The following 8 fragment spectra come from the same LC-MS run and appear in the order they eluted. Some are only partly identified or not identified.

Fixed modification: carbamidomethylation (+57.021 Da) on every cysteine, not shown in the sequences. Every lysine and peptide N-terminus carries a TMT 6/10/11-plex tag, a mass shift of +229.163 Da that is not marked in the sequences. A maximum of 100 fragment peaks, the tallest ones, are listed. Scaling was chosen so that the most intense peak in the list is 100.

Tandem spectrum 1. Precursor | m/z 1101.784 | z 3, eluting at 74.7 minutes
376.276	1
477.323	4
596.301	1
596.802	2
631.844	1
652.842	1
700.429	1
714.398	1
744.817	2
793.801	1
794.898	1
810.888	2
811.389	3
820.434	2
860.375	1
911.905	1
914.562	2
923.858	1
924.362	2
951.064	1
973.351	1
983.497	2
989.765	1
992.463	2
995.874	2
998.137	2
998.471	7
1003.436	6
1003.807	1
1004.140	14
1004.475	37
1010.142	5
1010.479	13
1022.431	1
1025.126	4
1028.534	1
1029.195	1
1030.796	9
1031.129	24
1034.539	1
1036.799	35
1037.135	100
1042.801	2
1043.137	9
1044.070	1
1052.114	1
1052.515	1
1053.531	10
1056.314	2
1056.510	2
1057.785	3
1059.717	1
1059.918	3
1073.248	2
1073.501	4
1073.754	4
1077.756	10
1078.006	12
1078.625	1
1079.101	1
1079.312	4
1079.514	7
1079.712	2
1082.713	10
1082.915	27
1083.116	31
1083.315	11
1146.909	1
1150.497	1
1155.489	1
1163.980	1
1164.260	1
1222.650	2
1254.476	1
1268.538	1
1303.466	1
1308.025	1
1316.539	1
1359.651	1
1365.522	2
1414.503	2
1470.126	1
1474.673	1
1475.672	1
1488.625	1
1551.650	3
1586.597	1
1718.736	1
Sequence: RQSVTIYS[+79.9663]DDEDS[+79.9663]HMS[+79.9663]YNNDTK (prob. 0.60); alternatively RQSVTIY[+79.9663]SDDEDS[+79.9663]HMS[+79.9663]YNNDTK (prob. 0.20); alternatively RQSVT[+79.9663]IYSDDEDS[+79.9663]HMS[+79.9663]YNNDTK (prob. 0.05)
Identified fragments, taking the likeliest candidate:
376.276 → y1
477.323 → y2
700.429 → b4
810.888 → b12-H3PO4^2+
811.389 → b12-H3PO4^2+ M+1
820.434 → y5
914.562 → b6
923.858 → y13-H3PO4^2+
924.362 → y13-H3PO4^2+ M+1
983.497 → y6
1052.515 → y7-H3PO4
1150.497 → y7
1359.651 → b9
1474.673 → b10
1475.672 → b10 M+1
1718.736 → b12

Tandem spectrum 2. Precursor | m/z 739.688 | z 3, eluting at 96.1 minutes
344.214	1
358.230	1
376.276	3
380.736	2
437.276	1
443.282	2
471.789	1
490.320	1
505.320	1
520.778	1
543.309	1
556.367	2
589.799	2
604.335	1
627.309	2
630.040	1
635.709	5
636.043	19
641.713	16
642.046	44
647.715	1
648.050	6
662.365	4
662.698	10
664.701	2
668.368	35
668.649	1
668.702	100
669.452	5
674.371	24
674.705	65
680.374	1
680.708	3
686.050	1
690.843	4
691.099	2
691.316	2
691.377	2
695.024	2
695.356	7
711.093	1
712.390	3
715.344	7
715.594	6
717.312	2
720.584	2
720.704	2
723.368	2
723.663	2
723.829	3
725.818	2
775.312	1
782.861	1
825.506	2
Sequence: NVLLS[+79.9663]SSS[+79.9663]S[+79.9663]LNRNK (prob. 0.35); alternatively NVLLS[+79.9663]SS[+79.9663]SS[+79.9663]LNRNK (prob. 0.20); alternatively NVLLSS[+79.9663]SS[+79.9663]S[+79.9663]LNRNK (prob. 0.15); alternatively NVLLSS[+79.9663]S[+79.9663]SS[+79.9663]LNRNK (prob. 0.05)
Identified fragments, taking the likeliest candidate:
344.214 → b1
376.276 → y1
380.736 → y4^2+
437.276 → y5^2+
443.282 → b2
471.789 → y6-H3PO4^2+
490.320 → y2
520.778 → y6^2+
556.367 → b3
669.452 → b4
725.818 → y10-H3PO4^2+
825.506 → b6-H3PO4

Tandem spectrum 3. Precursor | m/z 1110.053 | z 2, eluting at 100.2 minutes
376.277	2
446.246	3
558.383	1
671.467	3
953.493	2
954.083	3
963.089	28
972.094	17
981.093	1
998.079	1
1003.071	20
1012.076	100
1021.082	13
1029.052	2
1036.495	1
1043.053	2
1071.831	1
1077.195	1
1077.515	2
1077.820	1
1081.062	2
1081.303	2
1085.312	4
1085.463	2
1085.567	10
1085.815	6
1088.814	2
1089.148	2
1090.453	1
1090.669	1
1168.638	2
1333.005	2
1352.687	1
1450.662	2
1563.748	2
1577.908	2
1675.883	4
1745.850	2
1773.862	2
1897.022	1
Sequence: TDS[+79.9663]VVKS[+79.9663]DIS[+79.9663]LK (prob. 0.80)
Identified fragments:
376.277 → y1
446.246 → b2
558.383 → y3-H3PO4
671.467 → y4-H3PO4
953.493 → y6-H3PO4
1168.638 → b6
1352.687 → b8-H3PO4
1450.662 → b8
1563.748 → b9
1675.883 → y10-H3PO4
1745.850 → b11-H3PO4
1773.862 → y10

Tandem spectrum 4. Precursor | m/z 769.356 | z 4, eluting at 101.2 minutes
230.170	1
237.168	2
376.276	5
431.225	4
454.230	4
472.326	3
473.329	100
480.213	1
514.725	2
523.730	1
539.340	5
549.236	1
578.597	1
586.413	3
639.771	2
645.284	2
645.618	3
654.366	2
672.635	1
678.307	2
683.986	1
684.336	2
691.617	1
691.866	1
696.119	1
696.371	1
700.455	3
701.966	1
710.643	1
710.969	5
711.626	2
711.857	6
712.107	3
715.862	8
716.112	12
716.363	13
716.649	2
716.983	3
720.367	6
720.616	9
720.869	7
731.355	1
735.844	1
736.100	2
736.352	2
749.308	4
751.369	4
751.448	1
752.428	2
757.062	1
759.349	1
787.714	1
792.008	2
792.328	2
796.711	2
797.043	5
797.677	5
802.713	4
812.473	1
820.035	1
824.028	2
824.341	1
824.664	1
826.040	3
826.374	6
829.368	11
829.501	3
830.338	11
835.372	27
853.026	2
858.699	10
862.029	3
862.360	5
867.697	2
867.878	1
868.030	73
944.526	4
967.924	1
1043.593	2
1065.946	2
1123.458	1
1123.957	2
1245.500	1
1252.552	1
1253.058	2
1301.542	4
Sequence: YRNS[+79.9663]ES[+79.9663]SYKS[+79.9663]MVDENIPK (prob. 0.50); alternatively YRNS[+79.9663]ESS[+79.9663]YKS[+79.9663]MVDENIPK (prob. 0.25); alternatively YRNS[+79.9663]ES[+79.9663]S[+79.9663]YKSMVDENIPK (prob. 0.05); alternatively YRNS[+79.9663]ESSY[+79.9663]KS[+79.9663]MVDENIPK (prob. 0.05)
Identified fragments, taking the likeliest candidate:
230.170 → whole tag
237.168 → y2^2+
376.276 → y1
431.225 → b5-H3PO4^2+
454.230 → int. ENIP
473.329 → y2
480.213 → b5^2+
514.725 → b6-H3PO4^2+
578.597 → b9^3+
586.413 → y3
639.771 → b8-H3PO4^2+
700.455 → y4
710.969 → b12^3+
749.308 → b13^3+
792.328 → b14^3+
812.473 → y5-NH3
829.501 → y5
830.338 → b15^3+
868.030 → b16^3+
944.526 → y6
1043.593 → y7
1065.946 → b12^2+
1123.458 → b13^2+
1123.957 → b13^2+ M+1
1252.552 → b16-H3PO4^2+
1253.058 → b16-H3PO4^2+ M+1
1301.542 → b16^2+

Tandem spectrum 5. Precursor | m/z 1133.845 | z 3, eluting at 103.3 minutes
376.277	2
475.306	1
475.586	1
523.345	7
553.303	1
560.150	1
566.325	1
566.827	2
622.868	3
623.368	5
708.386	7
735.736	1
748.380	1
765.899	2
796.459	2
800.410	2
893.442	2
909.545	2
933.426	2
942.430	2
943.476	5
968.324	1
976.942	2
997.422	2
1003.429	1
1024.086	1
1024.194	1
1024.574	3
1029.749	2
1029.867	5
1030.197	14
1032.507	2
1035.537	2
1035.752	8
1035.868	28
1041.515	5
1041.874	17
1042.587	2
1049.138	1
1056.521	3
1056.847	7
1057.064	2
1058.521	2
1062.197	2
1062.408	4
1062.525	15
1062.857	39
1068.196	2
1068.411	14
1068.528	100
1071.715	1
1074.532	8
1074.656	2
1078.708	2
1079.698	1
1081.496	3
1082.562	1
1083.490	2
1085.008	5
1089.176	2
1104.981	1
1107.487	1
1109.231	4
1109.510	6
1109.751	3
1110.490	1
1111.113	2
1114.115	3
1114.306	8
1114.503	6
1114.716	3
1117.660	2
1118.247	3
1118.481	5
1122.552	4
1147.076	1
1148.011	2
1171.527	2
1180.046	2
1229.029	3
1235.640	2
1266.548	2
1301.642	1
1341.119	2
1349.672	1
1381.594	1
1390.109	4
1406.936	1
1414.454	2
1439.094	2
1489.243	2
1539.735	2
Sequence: LRNNS[+79.9663]LDINS[+79.9663]GES[+79.9663]DKDMSSDFK (prob. 0.80)
Identified fragments:
376.277 → y1
523.345 → y2
708.386 → y8^2+
765.899 → y9^2+
796.459 → b5-H3PO4
800.410 → y10-H3PO4^2+
893.442 → y12-H3PO4^2+
909.545 → b6-H3PO4
933.426 → y12-H2O^2+
942.430 → y12^2+
943.476 → y6
976.942 → y13-H3PO4^2+
1024.574 → b7-H3PO4
1122.552 → b7
1148.011 → y16-H3PO4^2+
1171.527 → b15^2+
1180.046 → b16-H3PO4^2+
1229.029 → b16^2+
1235.640 → b8
1349.672 → b9
1381.594 → b19^2+
1390.109 → b20-H3PO4^2+
1439.094 → b20^2+

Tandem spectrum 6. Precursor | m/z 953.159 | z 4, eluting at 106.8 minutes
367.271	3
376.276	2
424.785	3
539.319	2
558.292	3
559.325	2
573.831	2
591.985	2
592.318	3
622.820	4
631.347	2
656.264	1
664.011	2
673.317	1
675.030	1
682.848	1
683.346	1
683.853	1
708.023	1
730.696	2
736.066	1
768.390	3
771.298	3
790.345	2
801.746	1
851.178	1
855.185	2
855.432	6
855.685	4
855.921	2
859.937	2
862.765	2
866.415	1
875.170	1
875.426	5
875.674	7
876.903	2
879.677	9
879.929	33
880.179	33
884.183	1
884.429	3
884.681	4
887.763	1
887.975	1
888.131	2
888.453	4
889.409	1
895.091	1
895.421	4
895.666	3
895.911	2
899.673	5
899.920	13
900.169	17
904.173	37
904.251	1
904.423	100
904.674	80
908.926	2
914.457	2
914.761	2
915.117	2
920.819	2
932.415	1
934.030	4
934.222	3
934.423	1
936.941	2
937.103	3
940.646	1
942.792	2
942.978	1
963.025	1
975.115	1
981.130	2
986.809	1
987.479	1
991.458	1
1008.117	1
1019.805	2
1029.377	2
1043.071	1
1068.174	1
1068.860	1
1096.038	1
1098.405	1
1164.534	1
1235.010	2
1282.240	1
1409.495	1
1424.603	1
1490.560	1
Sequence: NMT[+79.9663]DEES[+79.9663]NVIS[+79.9663]MSEGKDS[+79.9663]NDDKK (prob. 0.45); alternatively NMT[+79.9663]DEES[+79.9663]NVISMS[+79.9663]EGKDS[+79.9663]NDDKK (prob. 0.35)
Identified fragments, taking the likeliest candidate:
367.271 → y2^2+
376.276 → y1
424.785 → y3^2+
539.319 → y5^2+
558.292 → b3-H3PO4
573.831 → y6-H3PO4^2+
591.985 → y9^3+
592.318 → y9^3+ M+1
622.820 → y6^2+
631.347 → y7-H3PO4^2+
656.264 → b3
664.011 → y11^3+
673.317 → b4-H3PO4
771.298 → b4
942.978 → y10-H2O^2+
1029.377 → b6
1098.405 → b7-H3PO4
1409.495 → b9
1424.603 → b10-H3PO4

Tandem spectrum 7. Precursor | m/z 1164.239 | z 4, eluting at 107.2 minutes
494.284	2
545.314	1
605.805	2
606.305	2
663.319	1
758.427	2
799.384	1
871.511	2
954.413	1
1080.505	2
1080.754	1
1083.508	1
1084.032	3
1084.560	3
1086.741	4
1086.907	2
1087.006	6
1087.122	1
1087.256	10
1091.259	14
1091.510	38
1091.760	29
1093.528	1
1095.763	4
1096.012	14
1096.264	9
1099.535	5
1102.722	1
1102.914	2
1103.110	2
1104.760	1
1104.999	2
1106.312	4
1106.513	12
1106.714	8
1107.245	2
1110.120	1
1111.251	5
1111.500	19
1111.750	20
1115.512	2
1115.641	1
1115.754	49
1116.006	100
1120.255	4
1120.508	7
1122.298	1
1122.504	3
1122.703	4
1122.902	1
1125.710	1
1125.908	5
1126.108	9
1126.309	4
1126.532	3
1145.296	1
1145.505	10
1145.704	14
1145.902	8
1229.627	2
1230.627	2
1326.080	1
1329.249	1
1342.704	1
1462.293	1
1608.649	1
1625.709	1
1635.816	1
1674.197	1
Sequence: SLDNVINEDIYEQQNS[+79.9663]HET[+79.9663]ET[+79.9663]ERDDLQTMQDYRR (prob. 0.30); alternatively SLDNVINEDIY[+79.9663]EQQNS[+79.9663]HETET[+79.9663]ERDDLQTMQDYRR (prob. 0.10); alternatively SLDNVINEDIY[+79.9663]EQQNS[+79.9663]HET[+79.9663]ETERDDLQTMQDYRR (prob. 0.10)
Identified fragments, taking the likeliest candidate:
494.284 → y3
545.314 → b3
605.805 → y9^2+
606.305 → y9^2+ M+1
663.319 → y10^2+
758.427 → b5
871.511 → b6
1104.760 → y24^3+
1229.627 → b9
1230.627 → b9 M+1
1342.704 → b10

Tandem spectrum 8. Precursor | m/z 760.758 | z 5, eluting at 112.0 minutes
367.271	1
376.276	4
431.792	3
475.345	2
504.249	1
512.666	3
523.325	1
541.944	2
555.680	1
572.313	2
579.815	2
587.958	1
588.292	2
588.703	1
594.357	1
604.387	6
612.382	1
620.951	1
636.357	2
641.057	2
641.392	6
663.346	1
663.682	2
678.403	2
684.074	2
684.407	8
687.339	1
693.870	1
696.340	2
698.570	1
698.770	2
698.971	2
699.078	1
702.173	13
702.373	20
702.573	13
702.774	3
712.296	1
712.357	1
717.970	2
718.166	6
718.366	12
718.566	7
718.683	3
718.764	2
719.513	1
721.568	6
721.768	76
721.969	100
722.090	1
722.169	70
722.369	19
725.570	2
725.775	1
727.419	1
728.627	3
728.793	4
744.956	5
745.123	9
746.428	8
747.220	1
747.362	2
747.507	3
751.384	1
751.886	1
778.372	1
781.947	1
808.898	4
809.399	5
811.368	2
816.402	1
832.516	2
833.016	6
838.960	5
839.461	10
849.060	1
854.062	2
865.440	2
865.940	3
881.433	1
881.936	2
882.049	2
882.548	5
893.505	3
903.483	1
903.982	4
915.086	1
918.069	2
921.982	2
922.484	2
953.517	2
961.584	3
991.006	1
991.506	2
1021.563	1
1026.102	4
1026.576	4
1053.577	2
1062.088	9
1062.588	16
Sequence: HNIIGEQHLDDDLLS[+79.9663]S[+79.9663]IHDDNS[+79.9663]EKK (prob. 0.80)
Identified fragments:
367.271 → y2^2+
376.276 → y1
431.792 → y3^2+
504.249 → y8^3+
523.325 → y5-H3PO4^2+
541.944 → y9^3+
572.313 → y5^2+
579.815 → b8^2+
594.357 → b3
636.357 → b9^2+
687.339 → y7^2+
693.870 → b10^2+
747.362 → y8-NH3^2+
751.384 → b11^2+
751.886 → b11^2+ M+1
808.898 → b12^2+
809.399 → b12^2+ M+1
865.440 → b13^2+
865.940 → b13^2+ M+1
893.505 → b6
921.982 → b14^2+
922.484 → b14^2+ M+1
1021.563 → b7

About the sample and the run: Biological source: Plasmodium falciparum 3D7. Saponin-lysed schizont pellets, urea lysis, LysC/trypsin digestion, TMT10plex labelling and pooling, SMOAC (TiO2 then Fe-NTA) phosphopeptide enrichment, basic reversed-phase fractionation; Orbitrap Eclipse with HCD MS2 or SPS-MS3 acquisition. The sample: strain: 3D7 DiCre PP7-HA:loxP; material: schizonts (saponin-lysed parasite pellet); medium: RPMI 1640 with Albumax II in human erythrocytes; extract: SMOAC phosphopeptide enrichment, basic reversed-phase fractionation; tmt channels: vehicle (DMSO) vs rapamycin-induced PP7 disruption, 5 each; fraction: fraction 4. The peptides come from proteins digested with trypsin. Recorded with CID fragmentation (instrument: Orbitrap Eclipse).